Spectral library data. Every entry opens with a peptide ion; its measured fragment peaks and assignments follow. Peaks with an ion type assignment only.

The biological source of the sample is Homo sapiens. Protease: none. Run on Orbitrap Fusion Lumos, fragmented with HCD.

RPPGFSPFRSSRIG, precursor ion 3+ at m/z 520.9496
702.872 -> I=100 (y13^2)
515.278 -> I=92 (parent-17^3)
514.948 -> I=31 (parent-18^3)
654.346 -> I=25 (y12^2)
642.335 -> I=21 (b6)
678.352 -> I=19 (b12-17^2)
519.290 -> I=15 (y5)
468.917 -> I=15 (y13^3)
658.363 -> I=14 (y6-17)
451.745 -> I=13 (y8-17^2)
120.081 -> I=12 (imm(F))
902.483 -> I=10 (y8-17)
694.365 -> I=10 (y13-17^2)
555.302 -> I=10 (b5)
805.429 -> I=8 (y7-17)
614.341 -> I=5 (a6)
321.670 -> I=4 (b6^2)
408.235 -> I=4 (b4)
460.261 -> I=4 (y8^2)
189.123 -> I=4 (y2)
370.197 -> I=4 (b7^2)
ID confidence: very strong

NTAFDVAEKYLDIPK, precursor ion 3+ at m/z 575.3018
244.165 -> I=100 (y2)
719.384 -> I=62 (y12^2)
754.903 -> I=60 (y13^2)
216.097 -> I=41 (b2)
188.103 -> I=37 (a2)
645.850 -> I=37 (y11^2)
129.102 -> I=28 (y1-18)
120.081 -> I=27 (imm(F))
357.249 -> I=27 (y3)
588.335 -> I=23 (y10^2)
569.299 -> I=21 (parent-18^3)
748.423 -> I=21 (y6)
1076.595 -> I=19 (y9)
538.802 -> I=15 (y9^2)
876.520 -> I=14 (y7)
226.155 -> I=13 (y2-18)
334.139 -> I=12 (AFD internal)
136.076 -> I=11 (imm(Y))
147.113 -> I=10 (y1)
1005.564 -> I=10 (y8)
805.932 -> I=9 (y14^2 isotope)
198.087 -> I=9 (b2-18)
199.071 -> I=9 (b2-17)
269.124 -> I=8 (b3-18)
585.360 -> I=8 (y5)
472.275 -> I=7 (y4)
287.134 -> I=7 (b3)
1290.694 -> I=7 (y11)
805.431 -> I=7 (y14^2)
438.763 -> I=6 (y7^2)
ID confidence: very strong

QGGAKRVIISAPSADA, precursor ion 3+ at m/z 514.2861
205.082 -> I=100 (y2)
624.364 -> I=98 (b13-18^2)
541.327 -> I=79 (b11^2)
371.155 -> I=68 (PSAD internal)
633.370 -> I=61 (b13^2)
726.402 -> I=51 (b15^2)
1081.646 -> I=49 (b11)
187.071 -> I=48 (y2-18)
532.322 -> I=47 (b11-18^2)
660.383 -> I=42 (b14-18^2 isotope)
659.883 -> I=32 (b14-18^2)
717.893 -> I=26 (b15-17^2)
668.887 -> I=23 (b14^2)
717.395 -> I=20 (b15-18^2)
159.076 -> I=16 (SA internal)
589.854 -> I=16 (b12^2)
238.118 -> I=15 (SAP-18 internal)
185.092 -> I=14 (PS internal)
923.580 -> I=13 (b9)
1064.625 -> I=13 (b11-17)
256.129 -> I=11 (SAP internal)
580.849 -> I=10 (b12-18^2)
167.081 -> I=9 (PS-18 internal)
157.097 -> I=9 (PS-28 internal)
141.066 -> I=8 (SA-18 internal)
442.193 -> I=8 (y5-18)
1053.652 -> I=8 (a11)
810.495 -> I=7 (b8)
258.108 -> I=7 (y3-18)
201.123 -> I=7 (IS internal)
505.810 -> I=7 (b10^2)
793.468 -> I=7 (b8-17)
ID confidence: very strong

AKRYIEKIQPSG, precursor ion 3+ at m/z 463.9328
565.837 -> I=100 (b9^2)
260.124 -> I=93 (y3)
492.803 -> I=49 (b8-18^2)
761.431 -> I=43 (b6)
557.326 -> I=41 (b9-17^2)
457.929 -> I=39 (parent-18^3)
445.265 -> I=37 (b7^2)
136.076 -> I=34 (imm(Y))
163.071 -> I=29 (y2)
501.812 -> I=29 (b8^2)
632.389 -> I=20 (b5)
889.526 -> I=19 (b7)
556.831 -> I=18 (b9-18^2)
659.878 -> I=17 (y11^2)
ID confidence: very strong